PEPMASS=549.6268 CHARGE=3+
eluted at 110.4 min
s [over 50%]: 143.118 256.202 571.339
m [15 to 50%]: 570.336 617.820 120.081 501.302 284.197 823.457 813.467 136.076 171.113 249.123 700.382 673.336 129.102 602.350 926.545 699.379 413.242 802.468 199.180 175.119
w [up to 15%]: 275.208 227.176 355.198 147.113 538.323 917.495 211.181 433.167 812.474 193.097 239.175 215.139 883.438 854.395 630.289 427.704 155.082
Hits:
1. [Carbamidomethyl]-LIEPGYDSLTPEKK, fairly high, 85%
Chemical formula: C74H119N17O25 | Mass error: +1.4 ppm | Matched intensity: 53% | Cleavages seen: 9 of 13 | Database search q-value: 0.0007 | Measured neutral mass: 1645.859 Da | Order taken from the database: P4-Y6, S8-L9, P11-E12
Peak identities:
129.102 y(1)-H2O
136.076 imm Y
143.118 a(1)
147.113 y(1)
155.082 PG internal
171.113 b(1)
215.139 LT internal
256.202 a(2)
275.208 y(2)
284.197 b(2)
355.198 PEK internal
413.242 b(3)
501.302 y(4)
602.350 y(5)
617.820 y(11)²⁺
673.336 y(12)-H2O²⁺
802.468 y(7)
917.495 y(8)

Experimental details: Proteolysis: trypsin. Spectra were recorded on Q Exactive using HCD fragmentation.